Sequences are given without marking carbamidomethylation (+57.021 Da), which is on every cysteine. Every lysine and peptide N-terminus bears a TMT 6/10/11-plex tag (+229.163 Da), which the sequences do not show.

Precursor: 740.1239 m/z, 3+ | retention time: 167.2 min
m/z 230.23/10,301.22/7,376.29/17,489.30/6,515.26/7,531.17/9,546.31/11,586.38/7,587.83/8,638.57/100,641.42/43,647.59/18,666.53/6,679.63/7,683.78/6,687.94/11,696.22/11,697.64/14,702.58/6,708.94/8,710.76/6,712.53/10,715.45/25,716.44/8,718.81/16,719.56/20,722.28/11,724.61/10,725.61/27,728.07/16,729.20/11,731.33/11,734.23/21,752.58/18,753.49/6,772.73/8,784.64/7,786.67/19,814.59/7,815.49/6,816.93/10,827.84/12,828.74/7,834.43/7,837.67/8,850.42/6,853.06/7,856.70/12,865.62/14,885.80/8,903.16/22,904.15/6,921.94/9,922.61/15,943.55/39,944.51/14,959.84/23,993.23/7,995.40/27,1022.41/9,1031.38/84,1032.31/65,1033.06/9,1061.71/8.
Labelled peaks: [(376.29, "y1"), (489.30, "y2"), (546.31, "y3"), (647.59, "y4"), (1061.71, "y6"), (587.83, "y7^2"), (638.57, "y8^2"), (696.22, "y9^2"), (752.58, "y10^2"), (816.93, "y11^2"), (903.16, "y13^2"), (959.84, "y14^2"), (301.22, "b1"), (515.26, "b3"), (586.38, "b4"), (715.45, "b5"), (943.55, "b7"), (786.67, "b11^2"), (865.62, "b13^2"), (921.94, "b14^2"), (856.70, "b13-H2O^2"), (734.23, "parent-H2O^3"), (716.44, "b5 M+1"), (944.51, "b7 M+1")]
Best candidate: ALTAELDTLGKTGIK, high
Modified residues: only the fixed ones; Calculated mass: 2217.3553 Da; Error: -2.4 ppm; Bond coverage: 13 of 14; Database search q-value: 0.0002

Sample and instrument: Sample origin: Rattus norvegicus. Recorded for this sample: strain: Han Wistar (RjHan:WI); time: 12 weeks on diet; diet: CDAA and CSAA animals mixed in one TMT plex. Proteolysis was carried out with trypsin. The measurements used Orbitrap Fusion Lumos as the mass spectrometer and CID for fragmentation. Fragments were measured at unit resolution, so match them within 0.5 m/z.